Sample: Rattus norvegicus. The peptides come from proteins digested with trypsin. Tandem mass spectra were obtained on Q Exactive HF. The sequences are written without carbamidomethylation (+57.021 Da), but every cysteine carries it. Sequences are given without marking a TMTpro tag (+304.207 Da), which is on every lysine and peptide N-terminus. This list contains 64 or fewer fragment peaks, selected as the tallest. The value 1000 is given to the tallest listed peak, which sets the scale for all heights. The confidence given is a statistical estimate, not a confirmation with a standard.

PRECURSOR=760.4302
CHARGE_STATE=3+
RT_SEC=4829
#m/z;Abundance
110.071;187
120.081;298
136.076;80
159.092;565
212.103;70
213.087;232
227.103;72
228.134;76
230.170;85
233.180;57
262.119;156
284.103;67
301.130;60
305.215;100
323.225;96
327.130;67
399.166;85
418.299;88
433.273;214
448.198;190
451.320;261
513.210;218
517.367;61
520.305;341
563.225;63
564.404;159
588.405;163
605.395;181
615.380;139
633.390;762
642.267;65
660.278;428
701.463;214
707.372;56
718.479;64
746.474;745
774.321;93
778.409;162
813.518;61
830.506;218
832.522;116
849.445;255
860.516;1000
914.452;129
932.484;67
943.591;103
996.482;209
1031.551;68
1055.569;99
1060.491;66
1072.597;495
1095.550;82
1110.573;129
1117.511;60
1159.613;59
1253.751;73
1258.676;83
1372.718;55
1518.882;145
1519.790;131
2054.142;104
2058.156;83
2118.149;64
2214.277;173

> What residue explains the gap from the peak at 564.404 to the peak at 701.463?
The match is histidine (H): gap 137.059, residue mass 137.059.

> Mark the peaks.
110.071 imm(H), 305.215 whole tag, 418.299 b1+, 451.320 y1+, 564.404 y2+, 701.463 y3+, 707.372 b3+, 778.409 b4+, 830.506 y4+, 849.445 b5+, 932.484 b6-CH4SO+, 943.591 y5+, 996.482 b6+, 1031.551 b7-CH4SO+, 1095.550 b7+, 1159.613 b8-CH4SO+

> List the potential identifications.
LCEAAM(ox)VQILEHLK [99%]

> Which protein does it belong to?
VPS35 endosomal protein-sorting factor-like (Vps35l, Q5XI83), residues 836 to 849 (not unique: other genes encoding it, 1).